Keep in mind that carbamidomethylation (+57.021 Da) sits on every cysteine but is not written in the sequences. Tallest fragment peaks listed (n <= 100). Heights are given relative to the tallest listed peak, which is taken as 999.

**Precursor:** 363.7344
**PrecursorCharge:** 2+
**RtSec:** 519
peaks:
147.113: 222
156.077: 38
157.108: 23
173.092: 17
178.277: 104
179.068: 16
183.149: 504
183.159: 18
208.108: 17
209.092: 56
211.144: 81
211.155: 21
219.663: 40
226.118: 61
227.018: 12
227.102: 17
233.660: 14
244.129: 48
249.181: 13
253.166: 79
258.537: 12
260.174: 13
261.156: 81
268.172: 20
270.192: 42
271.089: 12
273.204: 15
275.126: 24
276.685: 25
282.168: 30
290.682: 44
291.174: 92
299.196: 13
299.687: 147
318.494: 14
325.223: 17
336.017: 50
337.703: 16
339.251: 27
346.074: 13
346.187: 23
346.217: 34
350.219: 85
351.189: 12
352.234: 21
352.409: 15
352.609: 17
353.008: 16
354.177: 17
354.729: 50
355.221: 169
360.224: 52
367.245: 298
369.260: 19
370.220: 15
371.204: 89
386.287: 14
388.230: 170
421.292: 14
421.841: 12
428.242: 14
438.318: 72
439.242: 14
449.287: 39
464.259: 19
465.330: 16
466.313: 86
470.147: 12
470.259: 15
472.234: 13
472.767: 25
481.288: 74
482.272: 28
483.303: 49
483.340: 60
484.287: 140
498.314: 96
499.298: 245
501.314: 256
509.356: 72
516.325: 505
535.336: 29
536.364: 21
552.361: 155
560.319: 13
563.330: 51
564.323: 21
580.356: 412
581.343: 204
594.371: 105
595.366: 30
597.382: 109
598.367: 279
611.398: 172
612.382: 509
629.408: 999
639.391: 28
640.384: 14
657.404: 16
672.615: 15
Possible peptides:
- LPRVGGK	leaning, 70%
- PLRVGGK	doubtful, 5%
- other	doubtful, 25%
Annotation, taking the likeliest candidate: 147.113 = y1 +K; 261.156 = y3 +GG; 360.224 = y4 +V; 516.325 = y5 +R; 211.144 = b2 +LP; 367.245 = b3 +R; 466.313 = b4 +V; 233.660 = b4²⁺; 580.356 = b6 +GG; 290.682 = b6²⁺; 244.129 = y3-NH3; 499.298 = y5-NH3; 350.219 = b3-NH3; 449.287 = b4-NH3; 253.166 = b5-H2O²⁺; 563.330 = b6-NH3; 282.168 = b6-NH3²⁺; 183.149 = a2; 339.251 = a3; 438.318 = a4; 552.361 = a6; 354.729 = prec-H2O²⁺; 355.221 = prec-NH3²⁺; 370.220 = internal RVGG

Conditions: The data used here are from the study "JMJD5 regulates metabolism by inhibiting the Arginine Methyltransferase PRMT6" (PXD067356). The study's record names Homo sapiens and Mus musculus. Recorded for this sample: genotype: JMJD5 catalytically dead mutant. Proteins were cut into peptides with trypsin. Acquisition details: instrument Orbitrap Fusion Lumos, fragmentation HCD.